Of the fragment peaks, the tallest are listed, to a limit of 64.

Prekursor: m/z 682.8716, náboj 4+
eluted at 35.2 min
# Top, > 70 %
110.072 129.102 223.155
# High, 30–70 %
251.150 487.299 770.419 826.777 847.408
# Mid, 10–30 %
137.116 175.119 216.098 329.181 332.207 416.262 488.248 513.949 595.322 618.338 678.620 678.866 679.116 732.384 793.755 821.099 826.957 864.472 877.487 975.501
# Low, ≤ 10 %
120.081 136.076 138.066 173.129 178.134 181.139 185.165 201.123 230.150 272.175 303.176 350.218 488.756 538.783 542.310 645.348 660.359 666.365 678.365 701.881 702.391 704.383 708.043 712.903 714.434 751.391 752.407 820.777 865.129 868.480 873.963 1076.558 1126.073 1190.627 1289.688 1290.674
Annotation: [(175.119, "y1"), (303.176, "y2"), (416.262, "y3"), (487.299, "y4"), (618.338, "y5"), (732.384, "y6"), (847.408, "y7"), (975.501, "y8"), (1076.558, "y9"), (538.783, "y9++"), (595.322, "y10++"), (708.043, "y18+++"), (1126.073, "y19++"), (793.755, "y20+++"), (826.777, "y21+++"), (864.472, "y22+++"), (251.150, "b2"), (350.218, "b3"), (712.903, "b12++"), (770.419, "b13++"), (513.949, "b13+++"), (826.957, "b14++"), (877.487, "b15++"), (666.365, "b17+++"), (704.383, "b18+++"), (332.207, "b3-H2O"), (868.480, "b15-H2O++"), (223.155, "a2"), (678.365, "precursor-H2O++++"), (678.620, "precursor-NH3++++"), (230.150, "int. TK"), (110.072, "immonium H"), (120.081, "immonium F"), (678.866, "precursor-NH3++++ iso1"), (679.116, "precursor-NH3++++ iso2")]
Ranking:
- HIVKEFKRETGVDLTKDNMALQR - 99%
Calculated mass: 2727.4490 Da
Backbone bonds with an ion: 16 of 22
Protein: Stress-70 protein, mitochondrial (HSPA9, P38646)
Order not fixed by the main ion series: F6-V12

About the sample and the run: Source organism: Homo sapiens. Sample conditions: strain: MCF-7; material: cell lysate; method: SILAC, Q Exactive; silac pair: MCF-7 vs MCF-7 control. The digesting enzyme was trypsin. Note that fragmentation was by HCD.